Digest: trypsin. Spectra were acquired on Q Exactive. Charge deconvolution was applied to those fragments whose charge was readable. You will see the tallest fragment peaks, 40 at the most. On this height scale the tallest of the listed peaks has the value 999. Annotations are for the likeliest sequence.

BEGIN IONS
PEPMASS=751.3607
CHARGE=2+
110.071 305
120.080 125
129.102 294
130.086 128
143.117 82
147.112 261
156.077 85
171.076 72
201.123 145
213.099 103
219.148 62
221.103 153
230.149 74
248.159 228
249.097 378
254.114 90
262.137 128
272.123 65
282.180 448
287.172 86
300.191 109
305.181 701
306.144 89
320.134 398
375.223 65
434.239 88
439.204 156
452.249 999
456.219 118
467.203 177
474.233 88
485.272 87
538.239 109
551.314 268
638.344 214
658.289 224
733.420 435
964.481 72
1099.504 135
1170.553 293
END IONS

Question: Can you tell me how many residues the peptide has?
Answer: 13 residues.

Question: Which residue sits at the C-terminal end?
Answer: K = lysine.

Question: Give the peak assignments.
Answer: 147.112 [y(1)]; 262.137 [y(2)]; 375.223 [y(3)]; 964.481 [y(8)]; 249.097 [b(2)]; 320.134 [b(3)]; 467.203 [b(4)]; 538.239 [b(5)]; 129.102 [y(1)-H2O]; 130.086 [y(1)-NH3]; 474.233 [y(8)-NH3 2+]; 221.103 [a(2)]; 439.204 [a(4)]; 110.071 [immonium H]; 120.080 [immonium F]

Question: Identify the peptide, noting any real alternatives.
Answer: [Gln->pyro-Glu]-QHAFAHIDSHLDK (confidence 0.99)

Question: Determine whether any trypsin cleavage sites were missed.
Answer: No.

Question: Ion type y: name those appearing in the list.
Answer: y1, y2, y3 and y8.

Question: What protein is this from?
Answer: Translation elongation factor EF-3 (DASC09_002270, A0AAV5QDZ7, Saccharomycopsis crataegensis), residues 740 to 752.